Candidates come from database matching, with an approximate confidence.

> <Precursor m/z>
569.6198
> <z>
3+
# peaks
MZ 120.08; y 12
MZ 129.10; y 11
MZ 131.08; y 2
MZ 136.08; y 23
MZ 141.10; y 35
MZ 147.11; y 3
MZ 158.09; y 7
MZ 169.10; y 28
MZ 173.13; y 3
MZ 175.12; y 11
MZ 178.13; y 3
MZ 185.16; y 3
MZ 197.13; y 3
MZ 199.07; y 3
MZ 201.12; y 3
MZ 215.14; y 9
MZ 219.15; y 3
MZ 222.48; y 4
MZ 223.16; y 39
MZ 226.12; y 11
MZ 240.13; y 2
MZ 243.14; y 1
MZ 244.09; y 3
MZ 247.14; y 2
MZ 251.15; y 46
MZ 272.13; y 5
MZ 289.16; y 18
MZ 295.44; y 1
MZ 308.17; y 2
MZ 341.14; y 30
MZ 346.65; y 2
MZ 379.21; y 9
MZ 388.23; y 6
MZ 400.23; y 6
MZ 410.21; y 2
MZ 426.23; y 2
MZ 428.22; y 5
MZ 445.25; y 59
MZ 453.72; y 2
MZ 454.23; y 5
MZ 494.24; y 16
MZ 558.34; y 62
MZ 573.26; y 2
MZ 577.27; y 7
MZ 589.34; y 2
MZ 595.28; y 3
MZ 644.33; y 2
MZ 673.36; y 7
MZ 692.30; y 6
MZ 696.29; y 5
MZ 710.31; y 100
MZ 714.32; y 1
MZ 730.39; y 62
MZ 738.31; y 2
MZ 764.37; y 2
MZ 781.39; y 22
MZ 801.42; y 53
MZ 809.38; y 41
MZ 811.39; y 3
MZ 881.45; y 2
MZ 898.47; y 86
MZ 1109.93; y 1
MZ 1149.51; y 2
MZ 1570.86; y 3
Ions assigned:
m/z 141.10: int(PA-28)
m/z 158.09: y1-17
m/z 169.10: int(PA)
m/z 175.12: y1
m/z 197.13: int(VP)
m/z 223.16: a2
m/z 226.12: int(PAG)
m/z 244.09: int(GAD)
m/z 251.15: b2
m/z 272.13: y3-17
m/z 289.16: y3
m/z 308.17: b3
m/z 341.14: int(PAGD)
m/z 346.65: b7-18^2
m/z 379.21: b4
m/z 388.23: y4
m/z 428.22: y5-17
m/z 445.25: y5
m/z 453.72: b9^2
m/z 454.23: int(PAGDI)
m/z 494.24: b5
m/z 558.34: y6
m/z 577.27: b6-18
m/z 595.28: b6
m/z 673.36: y7
m/z 692.30: b7-18
m/z 710.31: b7
m/z 730.39: y8
m/z 781.39: a8
m/z 801.42: y9
m/z 809.38: b8
m/z 881.45: y10-17
m/z 898.47: y10
m/z 1149.51: b12
Candidate: HIGADTDVPAGDIGVGGR (prob. 0.99)
Mods: none
Elemental formula: C71H115N23O26
Calculated mass: 1705.8384 Da
Precursor mass error: -0.5 ppm
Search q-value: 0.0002
Residues the ladder does not order: H1-I2

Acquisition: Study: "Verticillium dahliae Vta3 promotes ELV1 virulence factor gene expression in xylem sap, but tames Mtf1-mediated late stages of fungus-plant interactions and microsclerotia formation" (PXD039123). Organism: Verticillium dahliae JR2. Sample details: strain: JR2; material: mycelium; medium: potato dextrose medium; time: 5 days growth; extract: GFP-Trap pull-down eluate. The protein sample was treated with trypsin for digestion. What were the spectra measured on? Q Exactive HF. The peak lists were processed by MaxQuant, which moves fragments of known charge to their 1+ m/z.